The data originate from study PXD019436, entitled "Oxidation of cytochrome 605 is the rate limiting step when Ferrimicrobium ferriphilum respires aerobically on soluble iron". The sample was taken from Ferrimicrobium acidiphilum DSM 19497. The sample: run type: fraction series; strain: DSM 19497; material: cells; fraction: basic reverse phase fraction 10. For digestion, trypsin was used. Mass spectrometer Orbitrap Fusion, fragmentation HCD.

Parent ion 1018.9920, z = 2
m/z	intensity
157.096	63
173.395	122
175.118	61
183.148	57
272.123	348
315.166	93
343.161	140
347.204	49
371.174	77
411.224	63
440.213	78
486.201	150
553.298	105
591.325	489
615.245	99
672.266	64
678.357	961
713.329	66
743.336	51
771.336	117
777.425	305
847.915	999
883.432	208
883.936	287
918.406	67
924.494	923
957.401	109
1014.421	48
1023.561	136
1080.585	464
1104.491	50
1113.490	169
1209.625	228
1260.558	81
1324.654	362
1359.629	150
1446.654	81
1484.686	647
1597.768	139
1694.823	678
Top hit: GVDAPIC[Carbamidomethyl]DQ[Deamidated]GVFVSPFTAR
Estimated confidence: 0.99
Runners-up: n/a
Modifications: carbamidomethylation on C7 and deamidation on Q9; Formula: C90H137N23O29S; Calculated mass: 2035.9673 Da; Intensity explained: 94%; Cleavages seen: 15 of 18; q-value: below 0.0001; From protein: DUF4232 domain-containing protein (FEAC_30090, A0A0D8FQ44); Species: Ferrimicrobium acidiphilum; Precursor neutral mass: 2035.969 Da
Ions assigned:
| m/z | ion |
|---|---|
| 175.118 | y1 |
| 347.204 | y3 |
| 591.325 | y5 |
| 678.357 | y6 |
| 777.425 | y7 |
| 924.494 | y8 |
| 1023.561 | y9 |
| 1080.585 | y10 |
| 1209.625 | y11 |
| 1324.654 | y12 |
| 1484.686 | y13 |
| 1597.768 | y14 |
| 1694.823 | y15 |
| 847.915 | y15²⁺ |
| 883.432 | y16²⁺ |
| 157.096 | b2 |
| 272.123 | b3 |
| 343.161 | b4 |
| 440.213 | b5 |
| 553.298 | b6 |
| 713.329 | b7 |
| 957.401 | b9 |
| 1014.421 | b10 |
| 1113.490 | b11 |
| 1260.558 | b12 |
| 1359.629 | b13 |
| 1446.654 | b14 |
| 315.166 | a4 |
| 371.174 | internal-PIC[Carbamidomethyl] |
| 486.201 | internal-PIC[Carbamidomethyl]D |
| 615.245 | internal-PIC[Carbamidomethyl]DQ[Deamidated] |
| 672.266 | internal-PIC[Carbamidomethyl]DQ[Deamidated]G |
| 883.936 | y16²⁺+i |